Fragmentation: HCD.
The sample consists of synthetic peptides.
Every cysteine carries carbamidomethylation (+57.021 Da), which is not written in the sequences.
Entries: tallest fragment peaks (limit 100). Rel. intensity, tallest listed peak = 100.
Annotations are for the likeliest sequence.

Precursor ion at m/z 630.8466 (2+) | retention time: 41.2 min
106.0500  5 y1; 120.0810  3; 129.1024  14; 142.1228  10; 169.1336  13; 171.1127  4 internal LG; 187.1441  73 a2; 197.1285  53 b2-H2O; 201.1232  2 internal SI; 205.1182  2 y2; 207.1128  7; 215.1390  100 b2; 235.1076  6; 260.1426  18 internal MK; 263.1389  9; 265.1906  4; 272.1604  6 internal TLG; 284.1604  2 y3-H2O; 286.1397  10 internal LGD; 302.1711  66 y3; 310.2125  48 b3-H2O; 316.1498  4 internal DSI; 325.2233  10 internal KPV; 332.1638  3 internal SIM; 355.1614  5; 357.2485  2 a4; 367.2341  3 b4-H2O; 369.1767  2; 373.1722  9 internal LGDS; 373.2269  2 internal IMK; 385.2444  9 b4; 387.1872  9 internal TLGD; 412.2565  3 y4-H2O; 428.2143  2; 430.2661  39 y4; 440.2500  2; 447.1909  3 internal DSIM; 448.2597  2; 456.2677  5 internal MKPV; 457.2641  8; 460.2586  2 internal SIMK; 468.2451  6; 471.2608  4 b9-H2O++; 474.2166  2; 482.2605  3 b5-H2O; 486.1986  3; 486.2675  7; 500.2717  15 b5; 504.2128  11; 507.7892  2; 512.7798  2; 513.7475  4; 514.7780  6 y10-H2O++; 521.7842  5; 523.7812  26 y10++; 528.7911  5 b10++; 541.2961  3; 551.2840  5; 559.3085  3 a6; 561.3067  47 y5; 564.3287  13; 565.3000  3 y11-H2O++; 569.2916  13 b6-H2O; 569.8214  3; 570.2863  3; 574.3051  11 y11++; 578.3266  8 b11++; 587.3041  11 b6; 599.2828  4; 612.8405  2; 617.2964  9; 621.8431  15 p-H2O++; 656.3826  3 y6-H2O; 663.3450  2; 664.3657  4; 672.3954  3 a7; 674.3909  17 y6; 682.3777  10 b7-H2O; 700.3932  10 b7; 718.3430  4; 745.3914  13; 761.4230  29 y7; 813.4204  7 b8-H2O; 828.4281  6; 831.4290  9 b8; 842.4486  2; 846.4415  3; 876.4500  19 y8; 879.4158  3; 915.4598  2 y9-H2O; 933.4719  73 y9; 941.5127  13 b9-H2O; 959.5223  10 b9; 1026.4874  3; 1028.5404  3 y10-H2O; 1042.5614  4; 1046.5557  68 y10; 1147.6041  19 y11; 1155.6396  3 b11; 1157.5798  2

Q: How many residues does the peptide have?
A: Its length is 12 residues.

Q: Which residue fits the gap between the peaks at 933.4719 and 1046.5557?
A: The match is leucine or isoleucine (L/I): gap 113.0838, residue mass 113.0841.

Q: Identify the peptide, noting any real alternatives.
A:
1) ITLGDSIMKPVS - confident, 99%

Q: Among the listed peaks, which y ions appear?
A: y1, y2, y3, y4, y5, y6, y7, y8, y9, y10 and y11.